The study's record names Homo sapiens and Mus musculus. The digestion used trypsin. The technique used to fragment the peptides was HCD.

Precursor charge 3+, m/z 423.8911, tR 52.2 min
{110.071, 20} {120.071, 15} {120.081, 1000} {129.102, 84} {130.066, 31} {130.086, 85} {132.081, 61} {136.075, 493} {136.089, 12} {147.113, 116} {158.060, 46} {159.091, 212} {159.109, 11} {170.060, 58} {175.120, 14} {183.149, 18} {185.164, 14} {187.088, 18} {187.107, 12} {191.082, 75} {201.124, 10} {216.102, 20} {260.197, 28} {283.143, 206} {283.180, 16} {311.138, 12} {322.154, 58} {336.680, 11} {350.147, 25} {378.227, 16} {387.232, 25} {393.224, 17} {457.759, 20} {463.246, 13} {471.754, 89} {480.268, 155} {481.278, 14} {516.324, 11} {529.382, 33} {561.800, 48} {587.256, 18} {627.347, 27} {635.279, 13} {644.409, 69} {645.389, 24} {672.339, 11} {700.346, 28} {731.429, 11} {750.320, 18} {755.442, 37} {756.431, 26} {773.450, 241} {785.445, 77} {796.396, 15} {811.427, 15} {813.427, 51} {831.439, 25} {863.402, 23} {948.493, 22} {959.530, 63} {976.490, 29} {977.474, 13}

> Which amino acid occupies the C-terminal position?
Lysine, symbol K.

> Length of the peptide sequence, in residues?
Residues: 9.

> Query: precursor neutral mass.
First m/z − 1.00728, then × 3: 1268.651 Da.

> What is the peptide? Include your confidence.
FYWEDRLLK
Posterior probability: 0.99

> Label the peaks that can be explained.
120.081 F immonium; 129.102 y1-H2O; 130.086 y1-NH3; 136.075 Y immonium; 147.113 y1; 159.091 W immonium; 260.197 y2; 283.143 a2; 311.138 b2; 322.154 int(YW-CO); 350.147 int(YW); 378.227 y6-H2O++; 387.232 y6++; 471.754 y7-NH3++; 480.268 y7++; 529.382 y4; 561.800 y8++; 587.256 int(WEDR); 644.409 y5; 755.442 y6-H2O; 756.431 y6-NH3; 773.450 y6; 959.530 y7

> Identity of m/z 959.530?
The ion observed at m/z 959.530 is y7. It represents the last 7 residues (WEDRLLK), charge 1+.

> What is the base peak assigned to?
At m/z 120.081 the ion is F immonium, which denotes the immonium ion of phenylalanine.

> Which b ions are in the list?
b2.